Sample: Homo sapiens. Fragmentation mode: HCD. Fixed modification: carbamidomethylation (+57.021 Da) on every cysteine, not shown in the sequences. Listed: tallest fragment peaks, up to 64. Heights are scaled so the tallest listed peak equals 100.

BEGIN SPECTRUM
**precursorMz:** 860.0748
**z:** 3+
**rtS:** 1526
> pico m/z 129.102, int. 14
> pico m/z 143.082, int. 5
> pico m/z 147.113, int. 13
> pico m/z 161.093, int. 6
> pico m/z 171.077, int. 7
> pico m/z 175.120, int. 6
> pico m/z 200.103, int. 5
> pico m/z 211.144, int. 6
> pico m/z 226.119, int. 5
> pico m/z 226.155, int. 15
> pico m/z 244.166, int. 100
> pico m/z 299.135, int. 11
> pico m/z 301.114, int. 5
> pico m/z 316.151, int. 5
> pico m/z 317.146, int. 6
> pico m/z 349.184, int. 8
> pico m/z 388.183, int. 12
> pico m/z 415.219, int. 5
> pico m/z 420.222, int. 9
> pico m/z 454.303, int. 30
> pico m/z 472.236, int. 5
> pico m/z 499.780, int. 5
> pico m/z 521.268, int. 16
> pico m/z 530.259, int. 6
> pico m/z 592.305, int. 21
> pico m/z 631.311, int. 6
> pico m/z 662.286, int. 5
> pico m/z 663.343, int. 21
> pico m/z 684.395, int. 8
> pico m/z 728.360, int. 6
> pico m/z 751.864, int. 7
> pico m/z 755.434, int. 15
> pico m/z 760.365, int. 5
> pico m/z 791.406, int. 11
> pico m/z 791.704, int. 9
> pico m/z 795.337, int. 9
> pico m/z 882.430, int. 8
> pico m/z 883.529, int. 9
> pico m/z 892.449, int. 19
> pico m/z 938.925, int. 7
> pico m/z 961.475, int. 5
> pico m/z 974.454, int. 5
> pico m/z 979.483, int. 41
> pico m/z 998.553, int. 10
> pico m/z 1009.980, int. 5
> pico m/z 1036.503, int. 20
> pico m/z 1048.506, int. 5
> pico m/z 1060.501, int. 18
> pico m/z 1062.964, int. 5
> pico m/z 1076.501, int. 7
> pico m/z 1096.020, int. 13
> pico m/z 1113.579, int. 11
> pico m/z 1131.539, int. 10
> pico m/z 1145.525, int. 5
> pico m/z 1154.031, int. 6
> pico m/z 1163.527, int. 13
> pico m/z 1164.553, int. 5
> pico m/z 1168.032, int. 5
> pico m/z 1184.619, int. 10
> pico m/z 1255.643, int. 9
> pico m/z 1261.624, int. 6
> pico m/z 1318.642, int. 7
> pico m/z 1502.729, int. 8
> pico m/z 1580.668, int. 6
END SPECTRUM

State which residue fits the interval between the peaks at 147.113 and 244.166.
The peaks are 97.053 apart, matching proline (P) with residue mass 97.053.

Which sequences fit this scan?
STQAATASSRN(+0.98)SCAADDKATEPLPK (99%)

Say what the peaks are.
y1-18: 129.102
int(AA): 143.082
y1: 147.113
a2: 161.093
b2-18: 171.077
int(QA): 200.103
int(PL): 211.144
y2-18: 226.155
y2: 244.166
b3-18: 299.135
b3: 317.146
b4: 388.183
y4: 454.303
b10-18^2: 472.236
y9^2: 499.780
b7: 631.311
b13^2: 662.286
y6: 684.395
y14^2: 751.864
y7: 755.434
y8: 883.529
b10: 961.475
y18^2: 974.454
y9: 998.553
y19^2: 1009.980
a11: 1048.506
y20^2: 1060.501
b21^2: 1062.964
b11: 1076.501
y21^2: 1096.020
y10: 1113.579
y22^2: 1131.539
b12-18: 1145.525
b12: 1163.527
b23^2: 1168.032
y11: 1184.619
y12: 1255.643
y14: 1502.729
b16: 1580.668